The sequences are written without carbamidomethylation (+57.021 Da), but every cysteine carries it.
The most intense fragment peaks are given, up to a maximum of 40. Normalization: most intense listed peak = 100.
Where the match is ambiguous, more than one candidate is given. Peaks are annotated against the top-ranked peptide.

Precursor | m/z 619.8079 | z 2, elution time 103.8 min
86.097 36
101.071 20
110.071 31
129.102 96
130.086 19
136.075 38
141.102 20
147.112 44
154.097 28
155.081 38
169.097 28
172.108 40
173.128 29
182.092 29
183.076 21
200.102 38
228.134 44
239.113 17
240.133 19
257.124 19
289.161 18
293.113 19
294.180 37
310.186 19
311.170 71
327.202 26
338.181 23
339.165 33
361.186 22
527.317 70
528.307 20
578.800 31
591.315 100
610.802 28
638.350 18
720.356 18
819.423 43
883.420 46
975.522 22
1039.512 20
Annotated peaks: 147.112 y1 +K, 591.315 y5, 720.356 y6 +E, 883.420 y7 +Y, 1039.512 y9 +GV, 200.102 b2 +QA, 257.124 b3 +G, 129.102 y1-H2O, 130.086 y1-NH3, 527.317 y5-CH4SO, 819.423 y7-CH4SO, 182.092 b2-H2O, 183.076 b2-NH3, 239.113 b3-H2O, 338.181 b4-H2O, 339.165 b4-NH3, 101.071 a1, 172.108 a2, 610.802 parent-H2O++, 228.134 int(AGV), 293.113 int(YE), 136.075 imm(Y)
Top candidate: QAGVYEPTM(+15.99)VK
ID confidence: very strong
Also possible: none
Formula: C54H87N13O18S
Calculated monoisotopic mass: 1237.6013 Da
Share of listed intensity explained: 62%
Bonds covered: 6 of 10
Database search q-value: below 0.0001
Organism: Danio rerio
Order not shown by the fragments: Q1-A2, P7-V10

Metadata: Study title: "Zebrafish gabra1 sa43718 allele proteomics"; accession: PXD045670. Source species: Danio rerio. The sample was digested using trypsin. Instrument = Q Exactive.